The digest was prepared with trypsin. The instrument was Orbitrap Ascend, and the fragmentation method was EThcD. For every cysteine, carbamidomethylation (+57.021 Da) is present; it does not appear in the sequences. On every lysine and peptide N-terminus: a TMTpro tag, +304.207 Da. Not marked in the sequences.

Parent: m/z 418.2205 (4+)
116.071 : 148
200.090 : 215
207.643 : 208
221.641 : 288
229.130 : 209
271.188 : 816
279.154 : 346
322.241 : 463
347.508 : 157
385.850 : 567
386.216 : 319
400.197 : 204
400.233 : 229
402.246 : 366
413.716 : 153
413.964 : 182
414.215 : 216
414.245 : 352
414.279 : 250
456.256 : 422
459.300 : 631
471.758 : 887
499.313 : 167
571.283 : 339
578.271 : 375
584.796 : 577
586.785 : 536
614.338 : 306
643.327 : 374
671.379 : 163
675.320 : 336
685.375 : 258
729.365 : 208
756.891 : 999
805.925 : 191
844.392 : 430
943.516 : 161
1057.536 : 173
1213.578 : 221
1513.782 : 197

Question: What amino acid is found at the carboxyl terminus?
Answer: Arginine, written R.

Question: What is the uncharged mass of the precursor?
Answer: Mass (neutral) 1668.853 Da, computed as (m/z − 1.00728) × 4.

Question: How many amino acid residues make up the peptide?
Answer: Residues: 11.

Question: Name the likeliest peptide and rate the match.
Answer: HDPRDDDLNLR
Chance of being right: 0.99

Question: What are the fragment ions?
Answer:
* 756.891 = c10^2
* 471.758 = c5^2
* 459.300 = c1
* 385.850 = b7^3
* 586.785 = c7^2
* 844.392 = z7
* 578.271 = b7^2
* 643.327 = c8^2
* 402.246 = y3
* 414.245 = c4^2
* 279.154 = b2^2
* 614.338 = z5
* 221.641 = b1^2
* 414.279 = a1
* 1213.578 = z10+H
* 414.215 = precursor-NH3^4 isotope
* 729.365 = z6
* 413.964 = precursor-NH3^4
* 1057.536 = c6
* 499.313 = z4
* 671.379 = c3
* 347.508 = b6^3
* 413.716 = precursor-H2O^4

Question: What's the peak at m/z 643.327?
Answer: The peak at m/z 643.327 is c8^2: the first 8 residues (HDPRDDDL), charge 2+.

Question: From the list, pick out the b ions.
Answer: b1, b2, b6 and b7.

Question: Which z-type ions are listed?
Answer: z4, z5, z6 and z7.

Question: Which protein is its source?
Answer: Collagen alpha-2(VI) chain (COL6A2, P12110), residues 735 to 745.